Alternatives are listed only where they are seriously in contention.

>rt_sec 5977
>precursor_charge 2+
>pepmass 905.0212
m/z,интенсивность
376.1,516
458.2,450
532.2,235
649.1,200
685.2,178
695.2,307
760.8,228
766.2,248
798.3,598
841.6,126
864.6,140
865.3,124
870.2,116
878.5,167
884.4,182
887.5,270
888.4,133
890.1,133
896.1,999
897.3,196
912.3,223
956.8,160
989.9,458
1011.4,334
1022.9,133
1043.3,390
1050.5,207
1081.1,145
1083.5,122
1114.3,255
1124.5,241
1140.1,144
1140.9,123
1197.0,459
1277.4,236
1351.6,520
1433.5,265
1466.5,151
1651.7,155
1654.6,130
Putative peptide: (+229.16)-LDNLLNMAYGVK(+229.16)
Certainty: 99%
Alternatives: none in contention
Modifications: a TMT 6/10/11-plex tag on the N-terminus and a TMT 6/10/11-plex tag on K12; Chemical formula: C76[13C]8H139N17[15N]2O22S; Error: +0.4 ppm; Share of listed intensity explained: 61%; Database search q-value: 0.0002; Observed mass: 1808.028 Da
Peak assignments: y1 (376.1), y3 (532.2), y4 (695.2), y5 (766.2), y7 (1011.4), y8 (1124.5), y10 (1351.6), y11 (1466.5), b2 (458.2), b4 (685.2), b5 (798.3), b6 (912.3), b7 (1043.3), b8 (1114.3), b9 (1277.4), b11 (1433.5), a6 (884.4), prec-H2O++ (896.1)

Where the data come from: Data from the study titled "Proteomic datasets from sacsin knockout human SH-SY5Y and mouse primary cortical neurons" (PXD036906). Taxon: Mus musculus. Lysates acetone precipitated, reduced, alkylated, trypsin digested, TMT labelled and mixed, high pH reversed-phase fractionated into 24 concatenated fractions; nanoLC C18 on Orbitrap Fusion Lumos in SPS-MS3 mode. Enzymatic digestion was performed using trypsin. Note that fragmentation was by CID. The fragment scans are low resolution (about ±0.5 m/z).